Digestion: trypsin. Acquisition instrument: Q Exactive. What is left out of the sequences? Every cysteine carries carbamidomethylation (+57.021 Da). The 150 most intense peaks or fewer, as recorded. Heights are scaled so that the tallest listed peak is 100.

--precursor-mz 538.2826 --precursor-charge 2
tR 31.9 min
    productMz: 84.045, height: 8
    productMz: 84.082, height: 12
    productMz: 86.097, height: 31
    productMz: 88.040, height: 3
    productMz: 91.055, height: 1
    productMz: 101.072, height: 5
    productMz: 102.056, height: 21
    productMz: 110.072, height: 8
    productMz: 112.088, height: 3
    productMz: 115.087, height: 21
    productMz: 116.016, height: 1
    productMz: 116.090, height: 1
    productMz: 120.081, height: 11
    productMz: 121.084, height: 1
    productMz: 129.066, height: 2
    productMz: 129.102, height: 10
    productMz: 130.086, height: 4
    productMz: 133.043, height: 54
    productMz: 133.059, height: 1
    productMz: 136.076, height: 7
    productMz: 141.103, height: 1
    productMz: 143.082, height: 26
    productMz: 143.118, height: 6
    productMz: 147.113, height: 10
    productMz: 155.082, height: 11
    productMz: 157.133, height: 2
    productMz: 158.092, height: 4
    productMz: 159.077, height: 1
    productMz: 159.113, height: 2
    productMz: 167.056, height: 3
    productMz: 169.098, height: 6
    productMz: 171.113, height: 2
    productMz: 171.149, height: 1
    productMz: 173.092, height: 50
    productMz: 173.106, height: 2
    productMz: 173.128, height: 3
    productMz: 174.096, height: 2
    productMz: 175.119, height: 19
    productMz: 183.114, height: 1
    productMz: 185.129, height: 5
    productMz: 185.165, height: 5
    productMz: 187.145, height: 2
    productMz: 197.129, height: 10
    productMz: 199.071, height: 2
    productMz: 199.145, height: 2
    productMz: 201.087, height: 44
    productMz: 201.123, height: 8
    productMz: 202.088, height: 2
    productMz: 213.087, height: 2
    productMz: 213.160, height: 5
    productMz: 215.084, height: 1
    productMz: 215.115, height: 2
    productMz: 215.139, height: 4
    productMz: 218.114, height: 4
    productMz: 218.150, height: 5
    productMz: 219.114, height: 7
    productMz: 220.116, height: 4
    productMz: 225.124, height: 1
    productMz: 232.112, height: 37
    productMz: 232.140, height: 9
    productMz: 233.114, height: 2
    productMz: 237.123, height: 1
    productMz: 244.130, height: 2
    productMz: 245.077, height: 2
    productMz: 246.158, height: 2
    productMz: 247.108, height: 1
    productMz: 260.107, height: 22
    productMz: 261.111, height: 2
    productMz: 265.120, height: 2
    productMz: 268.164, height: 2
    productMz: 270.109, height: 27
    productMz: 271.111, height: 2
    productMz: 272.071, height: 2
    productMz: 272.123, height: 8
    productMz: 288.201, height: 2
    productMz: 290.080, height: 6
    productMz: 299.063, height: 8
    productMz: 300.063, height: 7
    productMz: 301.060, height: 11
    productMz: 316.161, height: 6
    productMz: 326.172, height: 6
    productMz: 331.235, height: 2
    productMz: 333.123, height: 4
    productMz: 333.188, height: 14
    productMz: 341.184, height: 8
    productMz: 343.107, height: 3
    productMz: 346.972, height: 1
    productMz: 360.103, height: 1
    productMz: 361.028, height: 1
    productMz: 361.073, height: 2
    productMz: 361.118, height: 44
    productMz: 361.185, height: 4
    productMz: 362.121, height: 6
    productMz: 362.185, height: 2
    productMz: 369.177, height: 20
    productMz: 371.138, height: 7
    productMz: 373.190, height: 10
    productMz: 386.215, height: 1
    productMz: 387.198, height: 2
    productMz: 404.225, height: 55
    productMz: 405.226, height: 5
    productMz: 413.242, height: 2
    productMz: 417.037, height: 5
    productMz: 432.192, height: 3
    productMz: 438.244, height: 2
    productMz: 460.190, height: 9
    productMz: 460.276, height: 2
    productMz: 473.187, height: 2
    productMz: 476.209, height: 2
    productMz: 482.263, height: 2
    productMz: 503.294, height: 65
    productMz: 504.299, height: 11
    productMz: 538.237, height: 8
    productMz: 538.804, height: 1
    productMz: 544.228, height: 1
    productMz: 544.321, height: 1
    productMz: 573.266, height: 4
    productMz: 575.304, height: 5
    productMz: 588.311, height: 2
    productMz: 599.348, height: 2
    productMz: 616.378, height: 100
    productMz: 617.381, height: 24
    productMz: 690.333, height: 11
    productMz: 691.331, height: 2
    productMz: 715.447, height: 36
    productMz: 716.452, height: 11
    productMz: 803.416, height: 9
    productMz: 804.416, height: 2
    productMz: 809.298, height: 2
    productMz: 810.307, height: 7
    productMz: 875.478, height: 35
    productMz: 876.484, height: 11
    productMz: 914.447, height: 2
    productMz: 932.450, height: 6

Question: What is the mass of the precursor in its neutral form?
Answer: M = (m/z − 1.00728) × 2 = 1074.551 Da.

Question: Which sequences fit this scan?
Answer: AECVLVATGR
Probability: 99%

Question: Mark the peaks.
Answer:
84.045	Imm-E-H2O
86.097	Imm-L/I
102.056	Imm-E
112.088	Imm-R-NH3
133.043	Imm-C(cam)
143.118	internal VA-CO
158.092	y1-NH3
159.077	internal TG
171.113	internal VA
173.092	a2
174.096	a2+i
175.119	y1
185.165	internal VL-CO
201.087	b2
202.088	b2+i
213.160	internal VL
215.115	y2-NH3
232.112	internal CV-CO
232.140	y2
233.114	internal CV-CO+i
260.107	internal CV
261.111	internal CV+i
272.071	internal EC-H2O
290.080	internal EC
316.161	y3-NH3
333.123	a3
333.188	y3
343.107	b3-H2O
361.118	b3
362.121	b3+i
373.190	internal CVL
386.215	y4-H2O
387.198	y4-NH3
404.225	y4
405.226	y4+i
432.192	a4
438.244	y8²⁺
460.190	b4
503.294	y5
504.299	y5+i
573.266	b5
599.348	y6-NH3
616.378	y6
617.381	y6+i
715.447	y7
716.452	y7+i
875.478	y8
876.484	y8+i
Likely interfering peptide: AAEIDDELAK/2 at m/z 537.77, with b2 143.082, y1 147.113, y2 218.150, b3 272.123, y3 331.235, y4 460.276, y5 575.304, y6 690.333, y7 803.416